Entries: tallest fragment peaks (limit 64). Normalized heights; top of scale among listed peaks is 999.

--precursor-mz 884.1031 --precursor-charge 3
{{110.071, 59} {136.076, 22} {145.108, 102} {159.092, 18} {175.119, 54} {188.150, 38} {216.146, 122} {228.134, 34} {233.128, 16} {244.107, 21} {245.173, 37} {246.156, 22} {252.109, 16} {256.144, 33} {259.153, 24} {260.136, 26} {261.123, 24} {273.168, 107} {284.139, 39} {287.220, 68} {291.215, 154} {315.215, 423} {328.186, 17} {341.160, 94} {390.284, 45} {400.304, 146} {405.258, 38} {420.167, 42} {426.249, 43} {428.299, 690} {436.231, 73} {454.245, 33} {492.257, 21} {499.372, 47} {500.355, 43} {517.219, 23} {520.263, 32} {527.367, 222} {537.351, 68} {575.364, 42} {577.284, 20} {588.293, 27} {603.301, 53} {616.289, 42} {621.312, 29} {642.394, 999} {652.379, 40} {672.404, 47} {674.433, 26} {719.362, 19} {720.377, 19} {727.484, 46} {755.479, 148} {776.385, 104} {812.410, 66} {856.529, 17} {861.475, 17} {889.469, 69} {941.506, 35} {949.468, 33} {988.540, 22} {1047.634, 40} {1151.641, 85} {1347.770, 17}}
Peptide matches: {"[iTRAQ4plex]-QYPWGIVQVENENHC[Carbamidomethyl]DFVK[iTRAQ4plex]": 0.99}
Precursor error: -0.6 ppm; Intensity explained: 20%; Bonds covered: 12 of 18; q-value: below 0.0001; Observed mass: 2649.287 Da
Peaks accounted for:
  291.215 y1
  390.284 y2
  537.351 y3
  652.379 y4
  812.410 y5
  949.468 y6
  273.168 b1
  436.231 b2
  719.362 b4
  776.385 b5
  889.469 b6
  988.540 b7
  245.173 a1
  861.475 a6
  110.071 H immonium
  136.076 Y immonium
  159.092 W immonium
  145.108 cleaved tag

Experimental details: Taxon: Mus musculus. The sample: material: sperm; itraq mix: Cmtm4 knockout and wild type. Digest: trypsin. Data acquired on Q Exactive.